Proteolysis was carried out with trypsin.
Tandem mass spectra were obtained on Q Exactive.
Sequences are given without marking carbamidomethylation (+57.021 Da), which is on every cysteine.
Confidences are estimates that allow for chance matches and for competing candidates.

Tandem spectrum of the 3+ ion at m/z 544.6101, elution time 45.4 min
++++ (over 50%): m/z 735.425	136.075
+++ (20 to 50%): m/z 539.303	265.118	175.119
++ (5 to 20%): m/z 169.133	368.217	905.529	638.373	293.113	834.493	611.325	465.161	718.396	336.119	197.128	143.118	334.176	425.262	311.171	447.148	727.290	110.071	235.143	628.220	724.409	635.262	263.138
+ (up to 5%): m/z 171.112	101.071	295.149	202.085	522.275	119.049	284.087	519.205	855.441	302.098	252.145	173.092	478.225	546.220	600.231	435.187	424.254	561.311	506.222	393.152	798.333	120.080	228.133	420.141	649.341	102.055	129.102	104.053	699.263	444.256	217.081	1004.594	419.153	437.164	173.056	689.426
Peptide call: YEGDYVAVPVNIHR
Reliability: near certain
Modified residues: none
Formula: C74H110N20O22
Intensity explained: 87%
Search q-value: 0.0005
Measured neutral mass: 1630.808 Da
Peak identities:
y6	735.43
imm(Y)	136.08
y4	539.30
a2	265.12
y1	175.12
int(VP-28)	169.13
y6^2	368.22
y8	905.53
y5	638.37
b2	293.11
y7	834.49
b4	465.16
y6-17	718.40
int(GDY)	336.12
int(VP)	197.13
int(VA-28)	143.12
int(YVA)	334.18
y3	425.26
int(PVN)	311.17
b4-18	447.15
b6	727.29
imm(H)	110.07
int(YV-28)	235.14
b5	628.22
int(YV)	263.14
int(VA)	171.11
y2-17	295.15
y4-17	522.28
int(EGD-18)	284.09
int(EGD)	302.10
a5	600.23
int(GDYV)	435.19
int(PVNI)	424.25
int(PVNIH)	561.31
b7	798.33
int(NI)	228.13
imm(E)	102.06
y9	1004.59
a4	437.16
int(GD)	173.06